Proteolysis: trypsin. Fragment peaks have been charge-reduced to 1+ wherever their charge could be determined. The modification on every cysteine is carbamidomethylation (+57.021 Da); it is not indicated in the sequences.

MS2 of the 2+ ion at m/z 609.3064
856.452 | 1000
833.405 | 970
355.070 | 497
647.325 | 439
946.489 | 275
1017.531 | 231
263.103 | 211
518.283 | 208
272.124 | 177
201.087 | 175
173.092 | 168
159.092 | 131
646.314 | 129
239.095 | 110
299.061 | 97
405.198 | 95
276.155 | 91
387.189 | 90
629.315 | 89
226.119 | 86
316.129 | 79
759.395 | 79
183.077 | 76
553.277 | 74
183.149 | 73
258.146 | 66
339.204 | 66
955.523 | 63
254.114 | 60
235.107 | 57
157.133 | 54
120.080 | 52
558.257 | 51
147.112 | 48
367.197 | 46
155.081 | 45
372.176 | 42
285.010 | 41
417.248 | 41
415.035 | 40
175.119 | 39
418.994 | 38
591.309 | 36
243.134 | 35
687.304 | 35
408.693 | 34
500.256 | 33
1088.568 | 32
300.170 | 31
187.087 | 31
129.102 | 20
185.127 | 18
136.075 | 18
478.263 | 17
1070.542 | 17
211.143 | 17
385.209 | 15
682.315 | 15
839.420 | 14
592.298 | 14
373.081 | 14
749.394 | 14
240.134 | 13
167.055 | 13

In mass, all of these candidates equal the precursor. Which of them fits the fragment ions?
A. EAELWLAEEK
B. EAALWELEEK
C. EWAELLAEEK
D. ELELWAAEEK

Final answer: B, EAALWELEEK. b and y ions matched in the spectrum: 6 for A, 12 for B, 5 for C and 6 for D.

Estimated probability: 99%
Assignments: y1 at 147.112, y2 at 276.155, y3 at 405.198, y4 at 518.283, y5 at 647.325, y6 at 833.405, y7 at 946.489, y8 at 1017.531, y9 at 1088.568, b2 at 201.087, b3 at 272.124, b4 at 385.209, y1-H2O at 129.102, y2-H2O at 258.146, y3-H2O at 387.189, y5-H2O at 629.315, y6-NH3++ at 408.693, b2-H2O at 183.077, b3-H2O at 254.114, b4-H2O at 367.197, b5-H2O at 553.277, b6-H2O at 682.315, a2 at 173.092, AL-CO internal at 157.133, AL internal at 185.127, EL internal at 243.134, LW internal at 300.170, WE internal at 316.129, ELE internal at 372.176, WELE internal at 558.257, Imm-W at 159.092